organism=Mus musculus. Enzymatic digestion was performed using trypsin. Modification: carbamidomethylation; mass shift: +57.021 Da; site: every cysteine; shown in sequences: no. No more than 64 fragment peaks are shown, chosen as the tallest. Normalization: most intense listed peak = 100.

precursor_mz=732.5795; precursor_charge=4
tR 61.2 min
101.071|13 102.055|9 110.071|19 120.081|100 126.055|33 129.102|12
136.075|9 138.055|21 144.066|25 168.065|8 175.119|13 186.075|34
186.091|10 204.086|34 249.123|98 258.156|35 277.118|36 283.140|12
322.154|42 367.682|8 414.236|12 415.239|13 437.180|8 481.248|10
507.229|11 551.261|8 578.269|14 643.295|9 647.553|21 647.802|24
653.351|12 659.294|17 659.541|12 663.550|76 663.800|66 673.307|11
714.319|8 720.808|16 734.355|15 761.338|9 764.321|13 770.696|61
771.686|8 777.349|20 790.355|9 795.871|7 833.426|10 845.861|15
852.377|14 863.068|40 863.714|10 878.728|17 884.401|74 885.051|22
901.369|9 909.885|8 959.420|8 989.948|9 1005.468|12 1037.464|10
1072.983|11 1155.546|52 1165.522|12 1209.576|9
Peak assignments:
101.071 Imm-Q
102.055 Imm-E
110.071 Imm-H
120.081 Imm-F
136.075 Imm-Y
175.119 y1
249.123 a2
258.156 y2-CH4SO
277.118 b2
283.140 internal PGQ
322.154 y2
437.180 y3
507.229 internal PGQSH
578.269 internal PGQSHA
663.550 y23++++
663.800 y23++++ M+1
673.307 y5
720.808 y11++
761.338 y19+++
764.321 y12++
790.355 y20+++
845.861 y13++
884.401 y23+++
901.369 y14-NH3++
909.885 y14++
959.420 y15++
1005.468 y17-CH4SO++
1037.464 y17++
1072.983 y18++
Possible identities:
1) FEPGQSHAGVVQYSHNQMQEHVDM[Oxidation]R | 0.99
Elemental formula: C123H183N39O41S2
Theoretical neutral mass: 2926.2875 Da
Mass error: +0.5 ppm
Bonds covered: 14 of 24
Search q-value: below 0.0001